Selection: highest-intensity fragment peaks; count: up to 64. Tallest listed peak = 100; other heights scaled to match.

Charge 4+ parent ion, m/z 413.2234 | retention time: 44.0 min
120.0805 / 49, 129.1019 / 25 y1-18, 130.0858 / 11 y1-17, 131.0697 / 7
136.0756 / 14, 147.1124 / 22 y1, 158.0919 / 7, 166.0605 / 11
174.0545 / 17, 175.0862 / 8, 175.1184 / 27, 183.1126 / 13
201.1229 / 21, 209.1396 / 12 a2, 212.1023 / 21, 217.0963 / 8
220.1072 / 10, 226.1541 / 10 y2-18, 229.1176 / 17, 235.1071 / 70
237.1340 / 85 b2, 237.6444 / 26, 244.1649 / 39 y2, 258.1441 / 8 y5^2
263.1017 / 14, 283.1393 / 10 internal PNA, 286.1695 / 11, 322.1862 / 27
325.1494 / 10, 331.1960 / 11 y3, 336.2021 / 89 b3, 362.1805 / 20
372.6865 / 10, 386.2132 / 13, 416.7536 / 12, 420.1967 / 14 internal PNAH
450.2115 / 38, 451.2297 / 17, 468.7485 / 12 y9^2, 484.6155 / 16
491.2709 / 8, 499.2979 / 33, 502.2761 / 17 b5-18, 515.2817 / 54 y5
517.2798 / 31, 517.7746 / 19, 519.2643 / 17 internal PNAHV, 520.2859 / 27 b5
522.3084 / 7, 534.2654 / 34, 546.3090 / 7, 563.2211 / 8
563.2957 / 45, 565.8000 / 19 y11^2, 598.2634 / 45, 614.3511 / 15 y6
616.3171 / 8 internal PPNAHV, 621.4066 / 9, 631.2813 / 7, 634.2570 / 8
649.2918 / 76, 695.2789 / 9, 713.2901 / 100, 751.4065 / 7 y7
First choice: VHVPSPPNAHVPSSPK - 0.99
Modifications: none
Monoisotopic mass: 1648.8685 Da
Precursor mass error: -2.4 ppm
Measured neutral mass: 1648.864 Da

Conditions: The sample under study is from Marchantia polymorpha. Proteolytic enzyme: trypsin. Run on Orbitrap Exploris 480, fragmented with HCD.